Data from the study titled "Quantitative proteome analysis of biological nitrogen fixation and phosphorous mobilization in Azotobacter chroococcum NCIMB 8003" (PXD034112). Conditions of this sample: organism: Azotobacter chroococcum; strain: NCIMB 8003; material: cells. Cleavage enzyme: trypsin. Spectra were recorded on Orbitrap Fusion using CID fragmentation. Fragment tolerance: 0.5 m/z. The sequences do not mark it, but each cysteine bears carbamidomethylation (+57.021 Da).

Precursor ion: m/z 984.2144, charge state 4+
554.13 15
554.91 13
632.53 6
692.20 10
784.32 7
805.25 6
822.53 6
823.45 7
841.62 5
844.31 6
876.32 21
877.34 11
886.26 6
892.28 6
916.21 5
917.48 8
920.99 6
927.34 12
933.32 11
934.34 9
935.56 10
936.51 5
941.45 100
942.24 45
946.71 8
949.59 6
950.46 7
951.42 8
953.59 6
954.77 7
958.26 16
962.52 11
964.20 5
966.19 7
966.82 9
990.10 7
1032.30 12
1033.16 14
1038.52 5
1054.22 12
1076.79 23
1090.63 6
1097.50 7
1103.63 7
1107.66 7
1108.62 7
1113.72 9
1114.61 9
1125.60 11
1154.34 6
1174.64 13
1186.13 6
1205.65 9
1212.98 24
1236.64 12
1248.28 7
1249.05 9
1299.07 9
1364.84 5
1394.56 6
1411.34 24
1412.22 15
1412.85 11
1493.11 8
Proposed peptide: NLADFM[Oxidation]NQYPQTSTTVEGHTDSVGTDAYNQKLSER
Posterior probability: 0.99
PTMs: oxidation on M6 | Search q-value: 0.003 | Neutral mass: 3932.828 Da
Peak identities:
y5	632.53
b7-17	805.25
b7	822.53
b8-17	933.32
y26^3	941.45
b8	950.46
y19^2	1054.22
y9-18	1090.63
y20^2	1103.63
y21^2	1154.34
y10-18	1205.65
y24^2	1299.07
y26^2	1411.34
y27^2	1493.11